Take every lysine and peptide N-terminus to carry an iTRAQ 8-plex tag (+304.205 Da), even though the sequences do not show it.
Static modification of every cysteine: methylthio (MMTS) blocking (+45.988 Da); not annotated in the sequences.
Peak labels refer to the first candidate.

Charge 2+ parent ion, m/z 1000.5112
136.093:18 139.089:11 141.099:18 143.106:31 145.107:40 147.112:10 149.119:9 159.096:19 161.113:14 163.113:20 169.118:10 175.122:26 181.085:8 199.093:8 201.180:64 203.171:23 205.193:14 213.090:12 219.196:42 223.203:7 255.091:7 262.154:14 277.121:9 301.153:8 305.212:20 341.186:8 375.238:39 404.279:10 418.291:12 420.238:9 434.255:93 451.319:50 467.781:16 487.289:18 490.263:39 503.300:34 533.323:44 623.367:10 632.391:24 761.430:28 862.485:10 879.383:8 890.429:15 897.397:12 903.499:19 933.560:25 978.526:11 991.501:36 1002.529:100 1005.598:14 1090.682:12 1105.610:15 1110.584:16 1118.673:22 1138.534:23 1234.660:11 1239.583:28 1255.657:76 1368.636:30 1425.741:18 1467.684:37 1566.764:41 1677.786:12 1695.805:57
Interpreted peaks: 175.122 is y1 +R | 262.154 is y2 +S | 375.238 is y3 +L | 490.263 is y4 +D | 890.429 is y8 | 1138.534 is y10 +FT | 1239.583 is y11 +T | 1368.636 is y12 +E | 1467.684 is y13 +V | 1566.764 is y14 +V | 434.255 is b1 +E | 533.323 is b2 +V | 632.391 is b3 +V | 761.430 is b4 +E | 862.485 is b5 +T | 1110.584 is b7 +FT | 991.501 is parent-18^2 | 305.212 is whole tag
Proposed sequence: EVVETFTSPTDDLSR
Certainty: 99%
Modified residues: only the fixed ones | Formula: C79[13C]7H138N21[15N]O32 | Monoisotopic mass: 1999.0053 Da | Precursor mass error: +1.3 ppm | Share of listed intensity explained: 36% | Bonds covered: 10 of 14 | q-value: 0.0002 | Protein: Protein FATTY ACID EXPORT 3, chloroplastic (LLUT_LOCUS5445, A0AAV1W511) | Position in protein: 178-192

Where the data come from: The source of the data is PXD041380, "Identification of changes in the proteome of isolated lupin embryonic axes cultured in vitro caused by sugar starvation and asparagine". Species in the dataset: Lupinus albus and Lupinus mutabilis. Experimental condition: material: embryonic axes; time: 96 h in vitro culture; medium: Heller medium. Proteolysis was carried out with trypsin. The instrument in this experiment was Q Exactive.